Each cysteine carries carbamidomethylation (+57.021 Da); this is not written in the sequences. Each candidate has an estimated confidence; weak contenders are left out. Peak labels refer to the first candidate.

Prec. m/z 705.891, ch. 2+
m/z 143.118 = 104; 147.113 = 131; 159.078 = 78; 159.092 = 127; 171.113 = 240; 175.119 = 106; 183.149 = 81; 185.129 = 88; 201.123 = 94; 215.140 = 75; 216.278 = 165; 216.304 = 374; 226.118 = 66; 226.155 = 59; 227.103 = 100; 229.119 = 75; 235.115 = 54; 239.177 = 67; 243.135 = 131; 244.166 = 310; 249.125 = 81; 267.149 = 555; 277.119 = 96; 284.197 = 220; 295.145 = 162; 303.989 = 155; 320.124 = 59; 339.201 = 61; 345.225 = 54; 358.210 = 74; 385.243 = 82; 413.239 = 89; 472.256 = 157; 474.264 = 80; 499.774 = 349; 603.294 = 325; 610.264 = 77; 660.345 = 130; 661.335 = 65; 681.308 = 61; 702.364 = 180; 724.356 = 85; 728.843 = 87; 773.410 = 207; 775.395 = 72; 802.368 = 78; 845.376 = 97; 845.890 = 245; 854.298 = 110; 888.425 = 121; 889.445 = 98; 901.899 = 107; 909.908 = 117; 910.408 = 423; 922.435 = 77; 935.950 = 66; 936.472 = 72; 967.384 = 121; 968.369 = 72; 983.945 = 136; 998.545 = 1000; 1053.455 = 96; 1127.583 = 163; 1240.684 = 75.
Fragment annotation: 175.119 (y1), 345.225 (y3), 474.264 (y4), 660.345 (y5), 998.545 (y8), 499.774 (y8++), 1127.583 (y9), 171.113 (b2), 284.197 (b3), 413.239 (b4), 143.118 (a2), 385.243 (a4), 339.201 (PQL internal), 159.092 (immonium W)
Sequence: VALEPQLWELGR, probability 0.99
Mods: none
Molecular formula: C65H103N17O18
Theoretical neutral mass: 1409.7667 Da
Matched intensity: 30%
Bonds covered: 7 of 11
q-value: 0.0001
From protein: Lysophosphatidylcholine acyltransferase 4 (LPCAT4, A0AAA9SAW2)

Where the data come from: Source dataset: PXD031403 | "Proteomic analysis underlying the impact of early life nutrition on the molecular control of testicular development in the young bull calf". Species sampled: Bos taurus. Experimental condition: material: testes parenchyma. Peptides were produced with trypsin as the protease. For these measurements the instrument was Q Exactive and fragmentation was done by HCD.